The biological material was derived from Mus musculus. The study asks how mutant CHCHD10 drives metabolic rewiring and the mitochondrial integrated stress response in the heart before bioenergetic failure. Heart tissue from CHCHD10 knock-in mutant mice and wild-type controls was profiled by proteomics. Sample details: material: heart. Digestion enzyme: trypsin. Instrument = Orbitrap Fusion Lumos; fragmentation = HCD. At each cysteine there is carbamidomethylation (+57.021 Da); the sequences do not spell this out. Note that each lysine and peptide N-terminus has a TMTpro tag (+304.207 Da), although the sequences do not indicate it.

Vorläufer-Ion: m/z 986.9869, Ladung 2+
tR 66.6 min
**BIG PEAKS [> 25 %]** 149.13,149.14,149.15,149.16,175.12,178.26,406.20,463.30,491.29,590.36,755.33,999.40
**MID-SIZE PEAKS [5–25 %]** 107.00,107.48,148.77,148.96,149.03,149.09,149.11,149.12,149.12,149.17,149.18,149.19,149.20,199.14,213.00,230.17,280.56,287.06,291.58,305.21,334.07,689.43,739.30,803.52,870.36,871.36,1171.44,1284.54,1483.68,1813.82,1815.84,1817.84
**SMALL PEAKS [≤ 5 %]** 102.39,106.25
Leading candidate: WVVIGDEN[Deamidated]YGEGSSR (secure, 99%)
Elemental formula: C80[13C]7H130N20[15N]2O30 | Mass error: +4.7 ppm | Share of listed intensity explained: 41% | Cleavages seen: 9 of 14 | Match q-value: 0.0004 | Organism: Mus musculus | Order not shown by the fragments: G5-D6, Y9-E11, G12-S14
Annotated peaks: 175.12 y1 | 305.21 whole tag | 406.20 y4 | 463.30 a1 | 491.29 b1 | 590.36 b2 | 689.43 b3 | 755.33 y7 | 870.36 y8 | 999.40 y9 | 1171.44 y11 | 1284.54 y12